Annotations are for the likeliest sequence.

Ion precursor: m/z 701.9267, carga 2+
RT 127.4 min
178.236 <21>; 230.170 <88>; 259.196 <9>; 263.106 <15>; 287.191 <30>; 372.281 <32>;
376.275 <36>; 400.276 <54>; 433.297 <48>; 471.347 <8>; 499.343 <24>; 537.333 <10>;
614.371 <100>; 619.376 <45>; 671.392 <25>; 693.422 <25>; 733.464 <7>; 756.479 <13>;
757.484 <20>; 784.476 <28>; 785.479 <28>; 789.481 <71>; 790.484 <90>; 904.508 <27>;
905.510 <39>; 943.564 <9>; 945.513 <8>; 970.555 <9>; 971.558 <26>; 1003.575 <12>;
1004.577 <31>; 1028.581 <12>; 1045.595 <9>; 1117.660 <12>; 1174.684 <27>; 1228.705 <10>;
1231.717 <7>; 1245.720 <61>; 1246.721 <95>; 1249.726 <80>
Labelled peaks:
m/z 376.275: y1 +K(tmt)
m/z 433.297: y2 +G
m/z 619.376: y3 +W
m/z 789.481: y5 +GL
m/z 904.508: y6 +N(deam)
m/z 1003.575: y7 +V
m/z 287.191: b1 +(tmt)-G
m/z 400.276: b2 +L
m/z 499.343: b3 +V
m/z 614.371: b4 +N(deam)
m/z 671.392: b5 +G
m/z 784.476: b6 +L
m/z 970.555: b7 +W
m/z 259.196: a1
m/z 372.281: a2
m/z 471.347: a3
m/z 756.479: a6
m/z 230.170: cleaved tag
Best hit: (tmt)-GLVN(deam)GLWGK(tmt) - very strong, 99%
Mods: a TMT 6/10/11-plex tag on the N-terminus, deamidation on N4 and a TMT 6/10/11-plex tag on K9
Chemical formula: C60[13C]8H109N13[15N]2O16
Mass error: +0.2 ppm
Explained intensity: 51%
Backbone bonds with an ion: 8 of 8
Protein match: Hemoglobin subunit beta-A/B (HBB, P07412)
Position in protein: 9-17
Organism: Felis catus

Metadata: Sample organism: Felis catus. The sample: material: kidney medulla. The protein sample was treated with trypsin for digestion. MS instrument: Orbitrap Fusion Lumos.